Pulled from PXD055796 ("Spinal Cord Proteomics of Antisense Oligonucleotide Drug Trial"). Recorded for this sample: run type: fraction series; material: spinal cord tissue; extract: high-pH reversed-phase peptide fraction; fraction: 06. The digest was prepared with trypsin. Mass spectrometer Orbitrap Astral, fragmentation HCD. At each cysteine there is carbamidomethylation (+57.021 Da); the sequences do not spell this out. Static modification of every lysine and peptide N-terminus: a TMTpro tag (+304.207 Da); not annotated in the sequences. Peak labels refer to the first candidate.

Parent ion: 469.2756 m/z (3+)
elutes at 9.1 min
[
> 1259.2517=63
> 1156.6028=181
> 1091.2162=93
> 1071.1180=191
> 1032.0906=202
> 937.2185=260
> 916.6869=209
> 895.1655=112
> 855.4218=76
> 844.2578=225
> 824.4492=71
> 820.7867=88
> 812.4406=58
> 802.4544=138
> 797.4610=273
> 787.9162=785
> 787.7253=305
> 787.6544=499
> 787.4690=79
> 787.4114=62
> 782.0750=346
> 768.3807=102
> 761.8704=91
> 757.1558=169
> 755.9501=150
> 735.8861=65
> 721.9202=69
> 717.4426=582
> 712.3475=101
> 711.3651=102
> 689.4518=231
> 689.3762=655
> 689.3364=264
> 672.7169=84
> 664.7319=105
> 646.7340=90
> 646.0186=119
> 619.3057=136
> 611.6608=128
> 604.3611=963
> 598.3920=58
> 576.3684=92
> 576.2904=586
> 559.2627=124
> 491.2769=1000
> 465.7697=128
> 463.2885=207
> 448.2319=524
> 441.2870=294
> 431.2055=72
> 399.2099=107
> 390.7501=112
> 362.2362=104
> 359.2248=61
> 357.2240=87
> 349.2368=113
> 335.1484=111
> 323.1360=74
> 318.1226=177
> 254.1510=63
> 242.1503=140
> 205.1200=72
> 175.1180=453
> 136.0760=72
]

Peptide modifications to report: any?
The answer is no.

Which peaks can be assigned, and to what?
| m/z | ion |
|---|---|
| 175.1180 | y1 |
| 242.1503 | int. LQ |
| 318.1226 | y2-NH3 |
| 335.1484 | y2 |
| 362.2362 | b1 |
| 431.2055 | y3-NH3 |
| 448.2319 | y3 |
| 491.2769 | b2 |
| 559.2627 | y4-NH3 |
| 576.2904 | y4 |
| 576.3684 | a3 |
| 604.3611 | b3 |
| 689.3762 | y5 |
| 689.4518 | a4 |
| 717.4426 | b4 |
| 802.4544 | y6 |

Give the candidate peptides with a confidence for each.
GELLLQLCR (prob. 0.99)

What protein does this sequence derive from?
N-alpha-acetyltransferase 15, NatA auxiliary subunit (NAA15, Q9BXJ9), residues 231 to 239.